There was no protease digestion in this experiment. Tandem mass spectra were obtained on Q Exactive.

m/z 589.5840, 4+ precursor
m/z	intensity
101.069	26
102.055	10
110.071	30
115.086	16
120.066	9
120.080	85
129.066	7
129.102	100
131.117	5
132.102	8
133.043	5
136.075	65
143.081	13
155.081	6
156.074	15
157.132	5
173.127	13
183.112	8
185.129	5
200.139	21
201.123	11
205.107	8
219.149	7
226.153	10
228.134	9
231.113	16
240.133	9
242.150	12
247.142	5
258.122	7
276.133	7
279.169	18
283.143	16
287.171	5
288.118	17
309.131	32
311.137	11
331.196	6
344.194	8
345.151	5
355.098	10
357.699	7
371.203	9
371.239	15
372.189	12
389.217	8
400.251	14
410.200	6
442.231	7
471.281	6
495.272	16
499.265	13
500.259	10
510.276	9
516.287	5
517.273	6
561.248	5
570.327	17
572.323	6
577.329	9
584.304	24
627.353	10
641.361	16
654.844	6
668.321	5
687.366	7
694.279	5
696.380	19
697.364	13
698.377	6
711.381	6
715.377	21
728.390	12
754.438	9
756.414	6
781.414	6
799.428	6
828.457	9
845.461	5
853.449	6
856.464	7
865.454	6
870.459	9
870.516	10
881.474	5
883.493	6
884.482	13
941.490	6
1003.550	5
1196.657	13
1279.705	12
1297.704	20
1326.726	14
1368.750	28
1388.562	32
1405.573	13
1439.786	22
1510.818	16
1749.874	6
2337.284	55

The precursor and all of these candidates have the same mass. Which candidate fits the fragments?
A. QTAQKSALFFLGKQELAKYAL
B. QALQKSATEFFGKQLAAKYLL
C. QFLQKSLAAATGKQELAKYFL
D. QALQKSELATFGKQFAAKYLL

The answer is QFLQKSLAAATGKQELAKYFL, option C. Matching the b and y ions to the spectrum gives 3 for A, 3 for B, 16 for C and 1 for D.

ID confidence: near certain
Peak labels: y_1 (132.102), y_2 (279.169), y_3 (442.231), y_4 (570.327), y_5 (641.361), y_6 (754.438), y_7 (883.493), y_10 (1196.657), y_11 (1297.704), y_12 (1368.750), y_13 (1439.786), y_14 (1510.818), b_2 (276.133), b_3 (389.217), b_4 (517.273), b_16^3+ (572.323), y_11-18 (1279.705), y_13-18^2+ (711.381), b_2-18 (258.122), b_3-18 (371.203), b_3-17 (372.189), b_4-18 (499.265), b_5-18 (627.353), b_6-17 (715.377), b_6-18^2+ (357.699), b_7-17 (828.457), b_13-18 (1326.726), b_14-17^2+ (728.390), b_17-18^2+ (884.482), a_1 (101.069), int TGK (287.171), int QKS (344.194), int KSLA (400.251), imm(E) (102.055), imm(F) (120.080), imm(Y) (136.075)